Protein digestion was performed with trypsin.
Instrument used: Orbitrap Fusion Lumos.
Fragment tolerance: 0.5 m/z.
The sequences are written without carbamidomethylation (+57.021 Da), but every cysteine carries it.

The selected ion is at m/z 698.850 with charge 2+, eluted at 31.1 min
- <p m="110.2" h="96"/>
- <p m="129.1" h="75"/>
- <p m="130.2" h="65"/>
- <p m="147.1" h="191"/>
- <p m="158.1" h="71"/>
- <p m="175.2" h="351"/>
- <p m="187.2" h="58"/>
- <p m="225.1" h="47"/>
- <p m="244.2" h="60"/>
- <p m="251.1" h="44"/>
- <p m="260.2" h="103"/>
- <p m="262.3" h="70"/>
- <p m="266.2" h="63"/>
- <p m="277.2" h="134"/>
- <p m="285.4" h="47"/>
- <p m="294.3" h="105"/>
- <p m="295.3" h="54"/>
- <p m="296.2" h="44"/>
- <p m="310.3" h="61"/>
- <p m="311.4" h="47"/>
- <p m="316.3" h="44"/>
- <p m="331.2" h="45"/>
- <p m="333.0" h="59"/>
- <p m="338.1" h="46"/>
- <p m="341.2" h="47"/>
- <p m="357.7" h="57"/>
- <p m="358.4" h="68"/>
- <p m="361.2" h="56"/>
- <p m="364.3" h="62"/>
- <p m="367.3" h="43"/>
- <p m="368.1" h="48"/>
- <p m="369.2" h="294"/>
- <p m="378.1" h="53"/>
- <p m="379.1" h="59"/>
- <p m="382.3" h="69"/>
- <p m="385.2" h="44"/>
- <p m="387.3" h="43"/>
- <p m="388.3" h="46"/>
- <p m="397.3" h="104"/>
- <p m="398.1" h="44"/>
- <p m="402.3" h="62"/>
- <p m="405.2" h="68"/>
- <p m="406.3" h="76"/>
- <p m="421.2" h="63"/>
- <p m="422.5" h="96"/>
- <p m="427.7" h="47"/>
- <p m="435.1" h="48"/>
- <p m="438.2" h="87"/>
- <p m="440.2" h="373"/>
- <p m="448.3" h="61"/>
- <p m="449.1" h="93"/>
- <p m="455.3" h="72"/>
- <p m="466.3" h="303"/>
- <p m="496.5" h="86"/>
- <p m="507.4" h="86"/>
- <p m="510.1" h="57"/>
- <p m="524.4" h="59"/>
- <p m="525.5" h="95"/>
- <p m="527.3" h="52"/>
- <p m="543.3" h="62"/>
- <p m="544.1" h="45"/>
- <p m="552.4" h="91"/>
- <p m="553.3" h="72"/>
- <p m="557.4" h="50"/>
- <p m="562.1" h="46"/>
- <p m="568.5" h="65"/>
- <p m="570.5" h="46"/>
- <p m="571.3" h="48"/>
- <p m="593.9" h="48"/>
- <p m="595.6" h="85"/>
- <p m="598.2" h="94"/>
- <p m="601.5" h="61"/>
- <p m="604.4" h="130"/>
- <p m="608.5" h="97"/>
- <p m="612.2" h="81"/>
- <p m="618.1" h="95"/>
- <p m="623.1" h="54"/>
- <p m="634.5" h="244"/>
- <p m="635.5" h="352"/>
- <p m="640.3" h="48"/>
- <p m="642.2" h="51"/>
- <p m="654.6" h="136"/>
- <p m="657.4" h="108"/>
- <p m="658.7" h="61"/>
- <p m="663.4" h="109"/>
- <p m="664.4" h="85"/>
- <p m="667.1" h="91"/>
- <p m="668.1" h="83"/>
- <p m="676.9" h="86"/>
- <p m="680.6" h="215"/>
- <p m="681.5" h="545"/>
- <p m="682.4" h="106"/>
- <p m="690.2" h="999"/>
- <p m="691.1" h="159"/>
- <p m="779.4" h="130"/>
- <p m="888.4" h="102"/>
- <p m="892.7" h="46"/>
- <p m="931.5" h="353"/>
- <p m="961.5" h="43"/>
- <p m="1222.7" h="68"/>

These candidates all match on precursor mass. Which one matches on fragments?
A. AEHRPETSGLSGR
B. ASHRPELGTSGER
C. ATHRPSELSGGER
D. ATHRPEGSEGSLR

C - ATHRPSELSGGER.

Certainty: confident
Assignments: 110.2 (H immonium), 158.1 (y1-17), 175.2 (y1), 310.3 (b3), 361.2 (y3), 448.3 (b4-18), 449.1 (b4-17), 466.3 (b4), 654.6 (y12-18^2+), 663.4 (y12^2+), 690.2 (parent-18^2+), 779.4 (b7), 892.7 (b8), 931.5 (y9), 961.5 (b9-18), 1222.7 (b12)